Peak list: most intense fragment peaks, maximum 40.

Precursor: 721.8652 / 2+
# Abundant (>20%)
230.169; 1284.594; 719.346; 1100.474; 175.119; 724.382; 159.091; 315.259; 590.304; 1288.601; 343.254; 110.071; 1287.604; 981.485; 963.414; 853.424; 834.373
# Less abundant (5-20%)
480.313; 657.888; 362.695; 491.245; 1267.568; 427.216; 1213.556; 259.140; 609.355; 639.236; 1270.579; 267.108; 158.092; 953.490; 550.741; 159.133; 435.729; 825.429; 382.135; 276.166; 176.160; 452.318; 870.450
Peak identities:
- tag ion, 230.169
- y5, 719.346
- y8, 1100.474
- y1, 175.119
- b4, 724.382
- imm W, 159.091
- a1, 315.259
- y4, 590.304
- b1, 343.254
- imm H, 110.071
- b6, 981.485
- y7, 963.414
- b5, 853.424
- y6, 834.373
- b2, 480.313
- b4 2+, 362.695
- b6 2+, 491.245
- b5 2+, 427.216
- y2-NH3, 259.140
- b3, 609.355
- int. HE, 267.108
- y1-NH3, 158.092
- a6, 953.490
- y8 2+, 550.741
- a5, 825.429
- int. HED, 382.135
- y2, 276.166
- a2, 452.318
Interpretation: [TMT6plex]-LHEDEQWTR
Confidence: high
Modifications: a TMT 6/10/11-plex tag on the N-terminus
Matched intensity: 76%
Backbone bonds with an ion: 8 of 8
Protein: Terribly reduced optic lobes, isoform BD (trol, A0ACD4DAU3)
Residues: 2529-2537
Neutral mass: 1441.716 Da
Order not shown by the fragments: none

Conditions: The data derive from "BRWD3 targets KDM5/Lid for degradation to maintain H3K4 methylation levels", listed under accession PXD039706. Species of origin: Drosophila melanogaster. Experimental condition: material: embryos; time: 18-24 h after egg laying; extract: anti-HA immunoprecipitation; mixed conditions: BRWD3-HA IP and Oregon-R control IP, 3 replicates each. Proteolytic enzyme: trypsin. Recorded with HCD fragmentation (instrument: Orbitrap Fusion).